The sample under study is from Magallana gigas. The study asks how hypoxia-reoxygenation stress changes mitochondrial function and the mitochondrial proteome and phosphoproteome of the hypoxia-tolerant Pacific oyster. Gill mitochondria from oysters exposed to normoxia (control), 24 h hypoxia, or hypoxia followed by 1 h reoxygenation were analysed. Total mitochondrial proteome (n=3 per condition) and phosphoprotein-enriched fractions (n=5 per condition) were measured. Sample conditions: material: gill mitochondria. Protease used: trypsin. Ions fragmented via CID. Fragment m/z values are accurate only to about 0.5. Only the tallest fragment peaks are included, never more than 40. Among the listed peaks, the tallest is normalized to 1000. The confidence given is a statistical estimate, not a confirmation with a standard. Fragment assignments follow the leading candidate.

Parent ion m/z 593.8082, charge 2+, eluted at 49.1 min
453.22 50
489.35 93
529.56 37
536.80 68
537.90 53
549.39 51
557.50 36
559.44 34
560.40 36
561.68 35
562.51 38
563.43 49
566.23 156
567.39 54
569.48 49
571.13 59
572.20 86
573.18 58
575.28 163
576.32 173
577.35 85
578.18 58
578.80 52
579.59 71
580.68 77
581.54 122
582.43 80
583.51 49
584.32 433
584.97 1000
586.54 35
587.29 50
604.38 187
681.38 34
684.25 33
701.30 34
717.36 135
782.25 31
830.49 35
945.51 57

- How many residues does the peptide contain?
  The peptide has 10 residues.

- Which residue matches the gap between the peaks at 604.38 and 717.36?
  The difference is 112.98, which corresponds to leucine or isoleucine (L/I), residue mass 113.08.

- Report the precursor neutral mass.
  Subtract 1.00728 from the m/z and multiply the result by 2: 1185.602 Da.

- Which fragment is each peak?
  b4-NH3 = 453.22; y4 = 489.35; b5-NH3 = 566.23; b5-NH3 M+1 = 567.39; parent-H2O 2+ = 584.97; y5-NH3 = 587.29; y5 = 604.38; b6-NH3 = 681.38; y6 = 717.36; y7 = 830.49; y8 = 945.51

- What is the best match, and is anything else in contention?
  QLDLLDQEGR
Conf.: 0.99

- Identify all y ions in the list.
  y4, y5, y6, y7 and y8.

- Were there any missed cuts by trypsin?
  Missed cleavages: none.

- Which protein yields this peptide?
  FHA domain-containing protein (A0A8W8KBA0), residues 1047 to 1056 (other genes whose proteins hold it: 3).